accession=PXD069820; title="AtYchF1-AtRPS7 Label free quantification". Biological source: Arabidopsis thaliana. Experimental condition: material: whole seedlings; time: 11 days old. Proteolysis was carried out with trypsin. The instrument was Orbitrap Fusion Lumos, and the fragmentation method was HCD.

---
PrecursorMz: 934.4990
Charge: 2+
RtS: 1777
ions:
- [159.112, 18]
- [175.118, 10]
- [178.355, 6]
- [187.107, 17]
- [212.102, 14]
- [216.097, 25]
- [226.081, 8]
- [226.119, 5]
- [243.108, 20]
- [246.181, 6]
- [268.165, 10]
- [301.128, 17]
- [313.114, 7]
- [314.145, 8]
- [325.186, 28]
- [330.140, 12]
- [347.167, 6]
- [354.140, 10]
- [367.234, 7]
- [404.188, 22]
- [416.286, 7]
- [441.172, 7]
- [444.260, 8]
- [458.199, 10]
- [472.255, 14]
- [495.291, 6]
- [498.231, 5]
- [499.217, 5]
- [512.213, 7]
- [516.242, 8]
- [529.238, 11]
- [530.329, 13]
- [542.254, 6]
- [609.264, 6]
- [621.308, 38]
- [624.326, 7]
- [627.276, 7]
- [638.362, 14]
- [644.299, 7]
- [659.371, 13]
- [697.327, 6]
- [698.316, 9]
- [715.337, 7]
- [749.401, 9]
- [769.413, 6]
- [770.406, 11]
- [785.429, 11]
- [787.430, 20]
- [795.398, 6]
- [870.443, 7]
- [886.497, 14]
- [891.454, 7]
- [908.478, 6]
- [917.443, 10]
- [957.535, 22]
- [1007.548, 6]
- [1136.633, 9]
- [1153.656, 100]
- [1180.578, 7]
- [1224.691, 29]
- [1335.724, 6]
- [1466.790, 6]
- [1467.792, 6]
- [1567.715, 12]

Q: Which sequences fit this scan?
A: VSQNSQAPVAVQENGLVK - 0.99

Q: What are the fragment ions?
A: 159.112: a2+ | 187.107: b2+ | 216.097: int SQ | 243.108: int QN | 246.181: y2+ | 268.165: int APV | 330.140: int SQN | 367.234: int PVAV | 416.286: y4+ | 458.199: int QNSQ | 495.291: int PVAVQ | 498.231: b5-H2O+ | 499.217: b5-NH3+ | 516.242: b5+ | 530.329: y5+ | 627.276: b6-NH3+ | 644.299: b6+ | 659.371: y6+ | 697.327: b7-H2O+ | 698.316: b7-NH3+ | 715.337: b7+ | 769.413: y7-H2O+ | 770.406: y7-NH3+ | 787.430: y7+ | 886.497: y8+ | 957.535: y9+ | 1136.633: y11-NH3+ | 1153.656: y11+ | 1224.691: y12+ | 1335.724: y13-NH3+

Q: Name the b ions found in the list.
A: b2, b5, b6 and b7.

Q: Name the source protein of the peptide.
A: Malate dehydrogenase [NADP], chloroplastic (At5g58330, Q8H1E2), residues 55 to 72.

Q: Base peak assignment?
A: mz=1153.656; ion=y11+; description=the last 11 residues (PVAVQENGLVK), charge 1+